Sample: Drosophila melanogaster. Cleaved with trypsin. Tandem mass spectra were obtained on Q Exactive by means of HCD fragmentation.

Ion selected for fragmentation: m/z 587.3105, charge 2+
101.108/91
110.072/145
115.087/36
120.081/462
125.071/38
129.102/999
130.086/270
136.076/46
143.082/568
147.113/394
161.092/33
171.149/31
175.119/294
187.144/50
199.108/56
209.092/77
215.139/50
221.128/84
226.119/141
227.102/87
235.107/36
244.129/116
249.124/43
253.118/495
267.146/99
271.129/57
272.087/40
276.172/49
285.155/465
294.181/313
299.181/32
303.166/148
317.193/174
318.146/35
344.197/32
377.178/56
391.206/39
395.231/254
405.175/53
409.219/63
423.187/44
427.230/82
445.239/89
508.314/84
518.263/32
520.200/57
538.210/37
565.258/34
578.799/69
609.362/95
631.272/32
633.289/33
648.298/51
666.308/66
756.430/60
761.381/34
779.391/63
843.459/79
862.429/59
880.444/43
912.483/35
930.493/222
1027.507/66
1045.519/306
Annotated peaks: a1 = 101.11, immonium F = 120.08, y1-H2O = 129.10, y1-NH3 = 130.09, y1 = 147.11, internal TL-CO = 187.14, internal TL = 215.14, internal FT-CO = 221.13, b2-H2O = 226.12, b2-NH3 = 227.10, internal SF = 235.11, b2 = 244.13, internal FT = 249.12, y2-H2O = 276.17, y2 = 294.18, a3 = 303.17, y3 = 395.23, internal SSFT = 423.19, y4 = 508.31, b5 = 565.26, precursor-NH3(2+) = 578.80, y5 = 609.36, b6-H2O = 648.30, b6 = 666.31, y6 = 756.43, b7-H2O = 761.38, b7 = 779.39, y7 = 843.46, b8-H2O = 862.43, b8 = 880.44, y8-H2O = 912.48, y8 = 930.49, b9 = 1027.51, y9 = 1045.52
Call: KDSSFTLTFK
How sure: very strong
PTMs: none; Formula: C54H84N12O17; Precursor error: -1.1 ppm; Intensity explained: 60%; Cleavages seen: 9 of 9